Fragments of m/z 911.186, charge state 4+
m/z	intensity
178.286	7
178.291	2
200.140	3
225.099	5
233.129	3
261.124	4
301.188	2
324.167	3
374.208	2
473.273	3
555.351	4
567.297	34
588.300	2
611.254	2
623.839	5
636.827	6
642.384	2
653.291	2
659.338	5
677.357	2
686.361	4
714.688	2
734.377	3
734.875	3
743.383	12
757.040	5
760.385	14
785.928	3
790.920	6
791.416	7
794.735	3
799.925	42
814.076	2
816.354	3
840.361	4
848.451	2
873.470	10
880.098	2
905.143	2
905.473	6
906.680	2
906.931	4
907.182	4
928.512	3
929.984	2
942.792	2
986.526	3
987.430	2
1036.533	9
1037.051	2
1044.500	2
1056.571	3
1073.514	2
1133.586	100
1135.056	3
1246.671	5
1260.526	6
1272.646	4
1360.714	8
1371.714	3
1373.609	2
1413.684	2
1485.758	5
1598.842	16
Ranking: {"SHVEEAYPGDILGLHNHGTIQIGDTFTQGEM(+15.99)MK": "low, 50%", "SHVEEAYPGDILGLHNHGTIQIGDTFTQGEMM(+15.99)K": "low, 40%"}
The fragments leave the site open.
Organism: Escherichia coli
Assignments (first sequence):
225.099: b2+
261.124: y2-NH3+
324.167: b3+
611.254: y5+
653.291: b6+
757.040: b21+++
794.735: b22+++
816.354: b7+
840.361: y7+
906.680: p-H2O++++
906.931: p-NH3++++
907.182: p-NH3++++ iso1
942.792: y26+++
987.430: y8+
1135.056: b21++
1260.526: y11+
1373.609: y12+
1413.684: y26++
Probable co-eluting peptide: AKIELSSAQQTDVNLPYITADATGPK/3 at m/z 911.15, with b2+ 200.140, y3+ 301.188, y5+ 473.273, b5+ 555.351, y6+ 588.300, b6+ 642.384, y7+ 659.338, y8+ 760.385, y9+ 873.470, b9+ 928.512, y10+ 1036.533, b10+ 1056.571, y11+ 1133.586, y12+ 1246.671, b12+ 1272.646, y13+ 1360.714, b13+ 1371.714, b14+ 1485.758, b15+ 1598.842

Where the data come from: The sample under study is from Escherichia coli. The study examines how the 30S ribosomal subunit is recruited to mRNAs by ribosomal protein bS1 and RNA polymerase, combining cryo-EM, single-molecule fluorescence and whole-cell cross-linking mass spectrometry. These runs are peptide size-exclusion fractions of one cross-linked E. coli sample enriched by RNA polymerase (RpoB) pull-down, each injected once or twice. Sample conditions: fraction: peptide SEC fraction 6. The proteins had been digested by trypsin. The fragmentation method was HCD, and the measurements were made on Orbitrap Fusion Lumos.